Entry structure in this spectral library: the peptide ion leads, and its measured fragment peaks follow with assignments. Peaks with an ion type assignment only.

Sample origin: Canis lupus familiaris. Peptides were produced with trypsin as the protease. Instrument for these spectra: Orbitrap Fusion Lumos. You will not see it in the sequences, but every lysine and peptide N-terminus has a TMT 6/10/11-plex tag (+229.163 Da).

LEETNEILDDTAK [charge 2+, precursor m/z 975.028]
230.170	100.0 tag ion,
315.260	16.8 a1,
343.254	30.2 b1,
376.276	31.9 y1,
447.314	28.8 y2,
472.297	35.3 b2,
548.361	42.6 y3,
663.388	28.1 y4,
778.411	28.5 y5,
816.433	14.7 b5,
891.498	21.2 y6,
917.477	22.2 a6,
945.476	53.4 b6,
966.019	43.3 p-H2O^2+,
1004.584	20.0 y7,
1058.555	23.3 b7,
1401.693	20.5 b10
Estimated confidence: 99%

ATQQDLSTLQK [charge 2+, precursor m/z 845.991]
230.170	100.0 tag ion,
273.212	16.1 a1,
301.207	41.1 b1,
374.260	6.3 a2,
376.276	45.5 y1,
402.255	22.2 b2,
502.318	6.3 a3,
504.334	20.1 y2,
530.313	21.6 b3,
617.417	13.5 y3,
658.371	11.1 b4,
718.466	8.8 y4,
773.399	49.7 b5,
805.499	18.2 y5,
886.482	13.3 b6,
918.582	12.1 y6,
1033.618	10.6 y7,
1074.561	7.5 b8,
1144.635	6.0 y8-NH3
Estimated confidence: 99%

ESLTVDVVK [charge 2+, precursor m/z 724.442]
215.140	7.5 int. LT,
230.170	100.0 tag ion,
359.213	37.3 b1,
376.276	64.5 y1,
446.245	27.6 b2,
475.345	11.4 y2,
531.333	9.3 a3,
559.327	9.3 b3,
574.413	22.7 y3,
660.377	23.2 b4,
689.438	16.4 y4,
759.446	11.1 b5,
874.475	40.7 b6,
973.541	15.3 b7
Estimated confidence: 99%